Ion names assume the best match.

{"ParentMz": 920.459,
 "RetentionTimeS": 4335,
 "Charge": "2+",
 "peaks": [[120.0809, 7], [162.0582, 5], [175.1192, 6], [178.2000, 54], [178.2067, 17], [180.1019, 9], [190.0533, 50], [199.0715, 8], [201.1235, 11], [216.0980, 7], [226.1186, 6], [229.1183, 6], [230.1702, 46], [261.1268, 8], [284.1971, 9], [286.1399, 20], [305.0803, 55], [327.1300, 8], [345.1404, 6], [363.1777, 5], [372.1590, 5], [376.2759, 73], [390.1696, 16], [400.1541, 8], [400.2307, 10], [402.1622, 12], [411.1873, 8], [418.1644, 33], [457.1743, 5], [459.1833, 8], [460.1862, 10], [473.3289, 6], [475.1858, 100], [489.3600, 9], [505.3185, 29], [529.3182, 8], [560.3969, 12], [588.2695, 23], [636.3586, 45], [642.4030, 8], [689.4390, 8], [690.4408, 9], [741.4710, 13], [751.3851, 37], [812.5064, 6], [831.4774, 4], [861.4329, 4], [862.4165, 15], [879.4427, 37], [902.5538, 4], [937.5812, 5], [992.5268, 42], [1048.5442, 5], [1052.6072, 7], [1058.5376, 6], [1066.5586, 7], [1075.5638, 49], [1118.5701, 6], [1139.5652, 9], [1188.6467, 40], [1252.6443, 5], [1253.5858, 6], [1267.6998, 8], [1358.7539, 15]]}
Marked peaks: 376.2759 y(1) +K(+229.16) | 505.3185 y(2) +E | 636.3586 y(3) +M | 751.3851 y(4) +D | 879.4427 y(5) +Q | 992.5268 y(6) +L | 1139.5652 y(7) +M(+15.99) | 1252.6443 y(8) +L | 190.0533 b(1) +(+42.01)-M(+15.99) | 305.0803 b(2) +D | 418.1644 b(3) +L | 475.1858 b(4) +G | 588.2695 b(5) +L | 861.4329 y(5)-H2O | 862.4165 y(5)-NH3 | 1075.5638 y(7)-CH4SO | 1188.6467 y(8)-CH4SO | 1358.7539 y(10)-CH4SO | 400.1541 b(3)-H2O | 411.1873 b(4)-CH4SO | 457.1743 b(4)-H2O | 162.0582 a(1) | 390.1696 a(3) | 201.1235 DL-CO internal | 229.1183 DL internal | 261.1268 LM(+15.99) internal | 284.1971 LGL internal | 286.1399 DLG internal | 230.1702 intact tag
Match: (+42.01)-M(+15.99)DLGLLM(+15.99)LQDMEK(+229.16), very high, 99%
Mods: acetylation on the N-terminus, oxidation on M1, oxidation on M7 and a TMT 6/10/11-plex tag on K13 | Calculated mass: 1838.9031 Da | Bond coverage: 12 of 12 | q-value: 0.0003

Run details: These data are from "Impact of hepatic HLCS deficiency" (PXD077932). Sampled organism(s): Mus musculus. The sample: run type: fraction series; material: liver; genotype: Hlcs floxed; time: 24 h fasted; tmt mix: eGFP-injected control and iCre-injected Hlcs liver knockout; fraction: 15. The protein sample was treated with trypsin for digestion. The instrument in this experiment was Orbitrap Fusion Lumos; ions were fragmented by HCD.